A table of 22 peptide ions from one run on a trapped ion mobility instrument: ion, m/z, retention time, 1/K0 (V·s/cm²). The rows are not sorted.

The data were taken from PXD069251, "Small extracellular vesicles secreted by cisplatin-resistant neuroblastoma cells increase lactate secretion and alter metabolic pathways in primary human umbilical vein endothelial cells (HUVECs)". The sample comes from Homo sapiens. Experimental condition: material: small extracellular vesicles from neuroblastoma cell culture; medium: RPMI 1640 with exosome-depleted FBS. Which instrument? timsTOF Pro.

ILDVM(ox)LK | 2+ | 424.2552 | 27.1 min | 0.791
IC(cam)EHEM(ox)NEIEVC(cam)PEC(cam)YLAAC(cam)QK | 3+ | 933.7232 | 33.1 min | 0.971
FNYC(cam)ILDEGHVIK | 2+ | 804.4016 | 33.8 min | 1.086
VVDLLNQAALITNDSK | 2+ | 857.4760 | 42.8 min | 1.059
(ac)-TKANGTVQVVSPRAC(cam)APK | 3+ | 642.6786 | 13.2 min | 0.870
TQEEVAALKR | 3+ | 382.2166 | 11.4 min | 0.708
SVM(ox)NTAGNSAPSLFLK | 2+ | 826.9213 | 31.7 min | 1.069
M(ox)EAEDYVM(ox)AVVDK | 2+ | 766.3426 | 31.0 min | 1.003
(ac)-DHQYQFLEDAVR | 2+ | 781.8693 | 34.6 min | 1.016
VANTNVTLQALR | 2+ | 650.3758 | 26.5 min | 0.940
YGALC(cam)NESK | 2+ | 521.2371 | 11.2 min | 0.837
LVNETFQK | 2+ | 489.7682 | 15.2 min | 0.818
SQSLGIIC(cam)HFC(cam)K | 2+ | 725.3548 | 27.2 min | 1.033
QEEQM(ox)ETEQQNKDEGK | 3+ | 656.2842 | 8.7 min | 0.870
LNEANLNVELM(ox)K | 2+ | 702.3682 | 27.3 min | 0.965
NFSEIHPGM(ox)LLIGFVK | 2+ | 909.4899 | 45.4 min | 1.139
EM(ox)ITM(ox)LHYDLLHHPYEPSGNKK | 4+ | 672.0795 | 24.4 min | 0.886
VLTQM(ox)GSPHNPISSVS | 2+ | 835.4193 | 23.3 min | 1.045
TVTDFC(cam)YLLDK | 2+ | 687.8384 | 39.9 min | 0.951
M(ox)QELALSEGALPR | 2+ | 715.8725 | 30.3 min | 1.036
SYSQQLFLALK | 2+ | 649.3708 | 40.0 min | 0.946
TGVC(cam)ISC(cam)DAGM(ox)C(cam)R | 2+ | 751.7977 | 16.7 min | 0.984